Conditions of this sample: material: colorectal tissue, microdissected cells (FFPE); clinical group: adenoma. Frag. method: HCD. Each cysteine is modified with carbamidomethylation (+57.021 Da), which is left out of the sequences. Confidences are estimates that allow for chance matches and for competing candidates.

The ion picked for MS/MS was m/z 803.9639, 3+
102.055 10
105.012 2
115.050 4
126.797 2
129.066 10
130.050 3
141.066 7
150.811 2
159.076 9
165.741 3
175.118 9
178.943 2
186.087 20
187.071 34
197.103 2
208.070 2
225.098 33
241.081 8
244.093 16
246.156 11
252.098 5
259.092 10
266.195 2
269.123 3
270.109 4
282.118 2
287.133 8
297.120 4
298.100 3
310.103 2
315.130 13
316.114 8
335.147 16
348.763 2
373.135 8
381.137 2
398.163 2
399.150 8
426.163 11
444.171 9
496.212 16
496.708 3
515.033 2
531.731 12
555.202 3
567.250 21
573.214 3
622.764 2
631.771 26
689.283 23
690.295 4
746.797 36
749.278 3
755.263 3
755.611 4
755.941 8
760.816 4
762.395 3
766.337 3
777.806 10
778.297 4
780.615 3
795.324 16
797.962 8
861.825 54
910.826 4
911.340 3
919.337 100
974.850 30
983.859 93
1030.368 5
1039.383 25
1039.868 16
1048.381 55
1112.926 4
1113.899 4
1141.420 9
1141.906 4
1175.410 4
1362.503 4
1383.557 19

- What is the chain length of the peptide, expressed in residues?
  Residues: 22.

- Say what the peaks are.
  Imm-E (102.055), int GG (115.050), b2+ (129.066), int GE-CO (159.076), y1+ (175.118), b3+ (186.087), int GE (187.071), int EE-H2O (241.081), int GGE (244.093), int EE (259.092), a4+ (287.133), b4-H2O+ (297.120), int GEE-H2O (298.100), b4+ (315.130), int GEE (316.114), y2+ (335.147), int GGEE (373.135), b5-H2O+ (426.163), b5+ (444.171), y8++ (496.212), y9++ (531.731), b6-H2O+ (555.202), y10++ (567.250), b6+ (573.214), y11-H2O++ (622.764), y11++ (631.771), y12++ (689.283), y13++ (746.797), parent-H2O+++ (797.962), y15++ (861.825), y16-NH3++ (910.826), y16++ (919.337), y17-H2O++ (974.850), y17++ (983.859), y18-H2O++ (1039.383), y18-NH3++ (1039.868), y18++ (1048.381), y20++ (1141.420)

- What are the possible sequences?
  - AGGEEEDDDDDEAAGGRCPECR (confidence 0.99)

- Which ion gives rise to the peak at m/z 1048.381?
  m/z 1048.381 = y18++; the last 18 residues (EEDDDDDEAAGGRCPECR), charge 2+.